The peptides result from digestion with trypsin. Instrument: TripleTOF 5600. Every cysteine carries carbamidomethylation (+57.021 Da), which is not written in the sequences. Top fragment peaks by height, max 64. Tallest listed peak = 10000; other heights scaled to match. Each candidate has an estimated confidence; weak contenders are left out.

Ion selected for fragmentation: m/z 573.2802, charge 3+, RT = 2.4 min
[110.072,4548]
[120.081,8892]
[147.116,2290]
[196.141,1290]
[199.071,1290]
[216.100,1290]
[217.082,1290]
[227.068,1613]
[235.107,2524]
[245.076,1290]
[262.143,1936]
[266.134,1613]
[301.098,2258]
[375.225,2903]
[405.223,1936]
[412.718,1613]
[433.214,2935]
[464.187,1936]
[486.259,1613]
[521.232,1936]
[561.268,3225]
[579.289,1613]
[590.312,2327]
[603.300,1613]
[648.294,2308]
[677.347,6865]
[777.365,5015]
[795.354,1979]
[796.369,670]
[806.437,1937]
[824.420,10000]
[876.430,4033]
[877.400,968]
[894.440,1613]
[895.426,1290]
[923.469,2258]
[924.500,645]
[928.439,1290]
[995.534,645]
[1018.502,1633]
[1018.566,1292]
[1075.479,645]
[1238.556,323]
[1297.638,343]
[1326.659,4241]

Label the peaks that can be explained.
147.116 is y1 | 262.143 is y2 | 375.225 is y3 | 590.312 is y5 | 677.347 is y6 | 824.420 is y7 | 412.718 is y7++ | 923.469 is y8 | 579.289 is b5 | 795.354 is b7 | 894.440 is b8 | 486.259 is y4-NH3 | 433.214 is b4-H2O | 561.268 is b5-H2O | 777.365 is b7-H2O | 876.430 is b8-H2O | 877.400 is b8-NH3 | 199.071 is internal-SE-H2O | 216.100 is internal-QS | 217.082 is internal-SE | 235.107 is internal-FS | 110.072 is immonium H | 120.081 is immonium F

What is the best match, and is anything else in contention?
  EAIHQSEVFSSQIDK, high, 90%

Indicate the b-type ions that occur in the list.
b5, b7 and b8.

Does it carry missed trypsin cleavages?
Zero missed sites.

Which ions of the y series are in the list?
y1, y2, y3, y5, y6, y7 and y8.